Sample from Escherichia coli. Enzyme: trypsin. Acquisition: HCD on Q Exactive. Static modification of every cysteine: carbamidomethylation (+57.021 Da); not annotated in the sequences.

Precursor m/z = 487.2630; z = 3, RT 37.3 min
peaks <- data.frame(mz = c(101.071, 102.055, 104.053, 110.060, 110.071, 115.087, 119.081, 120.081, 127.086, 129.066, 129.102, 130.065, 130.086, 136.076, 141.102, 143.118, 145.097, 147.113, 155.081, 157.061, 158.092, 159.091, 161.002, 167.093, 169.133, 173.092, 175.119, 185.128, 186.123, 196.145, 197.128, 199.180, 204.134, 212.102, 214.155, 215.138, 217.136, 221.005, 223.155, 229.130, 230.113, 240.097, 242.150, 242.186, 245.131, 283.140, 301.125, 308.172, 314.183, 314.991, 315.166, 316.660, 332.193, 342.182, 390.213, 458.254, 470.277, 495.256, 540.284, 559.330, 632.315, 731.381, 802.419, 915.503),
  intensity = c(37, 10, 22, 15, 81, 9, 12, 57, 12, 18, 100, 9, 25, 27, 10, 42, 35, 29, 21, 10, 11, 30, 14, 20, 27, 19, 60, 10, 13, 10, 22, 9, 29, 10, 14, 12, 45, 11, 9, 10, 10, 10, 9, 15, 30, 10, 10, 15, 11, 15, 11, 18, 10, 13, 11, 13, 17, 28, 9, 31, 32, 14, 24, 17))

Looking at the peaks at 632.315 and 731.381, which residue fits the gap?
Gap: 99.066 | Match: valine (V) | Residue mass: 99.068

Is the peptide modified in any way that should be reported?
Negative.

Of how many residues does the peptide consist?
It contains 13 residues.

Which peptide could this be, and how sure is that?
ATQLMLAVHYQGK
Match confidence: very strong

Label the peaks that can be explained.
147.113 y1
204.134 y2
332.193 y3
495.256 y4
632.315 y5
316.660 y5(2+)
731.381 y6
802.419 y7
915.503 y8
458.254 y8(2+)
173.092 b2
129.102 y1-H2O
130.086 y1-NH3
186.123 y2-H2O
314.183 y3-H2O
315.166 y3-NH3
155.081 b2-H2O
283.140 b3-H2O
145.097 a2
308.172 internal AVH
101.071 immonium Q
104.053 immonium M
110.071 immonium H
136.076 immonium Y

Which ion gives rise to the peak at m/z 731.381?
The ion y6 gives the peak at m/z 731.381; it corresponds to the last 6 residues (VHYQGK), charge 1+.

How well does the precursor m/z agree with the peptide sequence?
m/z (calc) = 487.2624; error = +1.3 ppm.

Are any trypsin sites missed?
None were missed.

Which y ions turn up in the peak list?
y1, y2, y3, y4, y5, y6, y7 and y8.